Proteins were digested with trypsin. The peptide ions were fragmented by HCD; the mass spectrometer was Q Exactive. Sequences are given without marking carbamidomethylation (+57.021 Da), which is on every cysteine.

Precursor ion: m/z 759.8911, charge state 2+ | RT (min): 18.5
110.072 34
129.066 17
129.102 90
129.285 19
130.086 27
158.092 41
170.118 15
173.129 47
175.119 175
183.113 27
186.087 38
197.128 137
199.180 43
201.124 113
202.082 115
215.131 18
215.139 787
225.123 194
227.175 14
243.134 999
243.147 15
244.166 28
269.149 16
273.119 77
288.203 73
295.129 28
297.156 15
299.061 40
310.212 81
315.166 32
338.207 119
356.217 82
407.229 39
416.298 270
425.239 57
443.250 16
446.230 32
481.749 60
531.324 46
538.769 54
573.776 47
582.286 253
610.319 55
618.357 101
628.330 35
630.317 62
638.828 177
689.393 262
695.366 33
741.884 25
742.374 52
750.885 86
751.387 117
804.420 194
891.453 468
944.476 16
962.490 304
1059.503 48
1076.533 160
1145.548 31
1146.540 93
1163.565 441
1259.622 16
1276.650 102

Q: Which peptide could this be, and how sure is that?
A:
1. ELISNASDASDKLR [near certain]

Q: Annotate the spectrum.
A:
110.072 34 none
129.066 17 none
129.102 90 none
129.285 19 none
130.086 27 none
158.092 41 y1-NH3
170.118 15 none
173.129 47 internal IS-CO
175.119 175 y1
183.113 27 internal IS-H2O
186.087 38 internal NA
197.128 137 none
199.180 43 internal LI-CO
201.124 113 internal IS
202.082 115 internal SN
215.131 18 none
215.139 787 a2
225.123 194 b2-H2O
227.175 14 internal LI
243.134 999 b2
243.147 15 none
244.166 28 none
269.149 16 none
273.119 77 internal SNA
288.203 73 y2
295.129 28 none
297.156 15 internal ISN-H2O
299.061 40 none
310.212 81 none
315.166 32 internal ISN
338.207 119 b3-H2O
356.217 82 b3
407.229 39 none
416.298 270 y3
425.239 57 b4-H2O
443.250 16 b4
446.230 32 y8^2
481.749 60 y9^2
531.324 46 y4
538.769 54 y10^2
573.776 47 y11-NH3^2
582.286 253 y11^2
610.319 55 b6-H2O
618.357 101 y5
628.330 35 b6
630.317 62 y12-NH3^2
638.828 177 y12^2
689.393 262 y6
695.366 33 y13^2
741.884 25 none
742.374 52 none
750.885 86 prec-H2O^2
751.387 117 prec-H2O^2+i
804.420 194 y7
891.453 468 y8
944.476 16 y9-H2O
962.490 304 y9
1059.503 48 y10-NH3
1076.533 160 y10
1145.548 31 y11-H2O
1146.540 93 y11-NH3
1163.565 441 y11
1259.622 16 y12-NH3
1276.650 102 y12

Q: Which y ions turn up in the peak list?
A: y1, y2, y3, y4, y5, y6, y7, y8, y9, y10, y11, y12 and y13.

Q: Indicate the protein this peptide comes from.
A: Chaperone protein HtpG (htpG, B6EHJ9), residues 39 to 52.